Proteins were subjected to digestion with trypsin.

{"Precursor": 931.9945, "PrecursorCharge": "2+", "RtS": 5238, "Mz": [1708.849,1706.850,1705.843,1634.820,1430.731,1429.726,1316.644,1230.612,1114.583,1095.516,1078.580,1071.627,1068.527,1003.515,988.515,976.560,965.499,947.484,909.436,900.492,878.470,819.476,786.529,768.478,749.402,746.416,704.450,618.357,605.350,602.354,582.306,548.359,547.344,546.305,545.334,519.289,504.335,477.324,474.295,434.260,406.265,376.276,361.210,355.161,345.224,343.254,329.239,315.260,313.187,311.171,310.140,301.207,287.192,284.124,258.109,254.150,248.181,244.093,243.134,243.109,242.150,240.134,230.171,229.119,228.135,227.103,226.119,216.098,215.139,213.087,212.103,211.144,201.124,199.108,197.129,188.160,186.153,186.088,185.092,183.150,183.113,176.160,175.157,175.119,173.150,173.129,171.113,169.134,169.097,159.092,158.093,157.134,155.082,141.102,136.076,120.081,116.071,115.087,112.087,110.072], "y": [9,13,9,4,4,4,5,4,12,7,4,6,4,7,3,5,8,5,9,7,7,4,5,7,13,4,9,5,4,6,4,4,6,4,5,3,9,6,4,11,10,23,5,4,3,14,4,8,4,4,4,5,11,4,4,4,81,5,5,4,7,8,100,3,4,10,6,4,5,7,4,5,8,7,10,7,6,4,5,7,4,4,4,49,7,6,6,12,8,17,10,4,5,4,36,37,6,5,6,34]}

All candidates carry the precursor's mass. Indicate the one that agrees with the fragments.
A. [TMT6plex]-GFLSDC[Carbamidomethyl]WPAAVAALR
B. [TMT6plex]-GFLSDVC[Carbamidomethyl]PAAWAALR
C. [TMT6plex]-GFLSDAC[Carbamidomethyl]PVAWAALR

[TMT6plex]-GFLSDC[Carbamidomethyl]WPAAVAALR, choice A. In terms of matched b and y ions, the counts are 11 for A, 8 for B and 8 for C.

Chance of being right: 99%
Peaks accounted for: imm R-NH3 = 112.09, imm F = 120.08, y1-NH3 = 158.09, imm W = 159.09, y1 = 175.12, whole tag = 230.17, int. PAA = 240.13, int. AAV = 242.15, b1 = 287.19, int. AAVA = 313.19, a2 = 406.27, b2 = 434.26, b3 = 547.34, b5 = 749.40, y8 = 768.48, b6 = 909.44, b7 = 1095.52, y10 = 1114.58, y12 = 1316.64, y13 = 1429.73, y13 isotope = 1430.73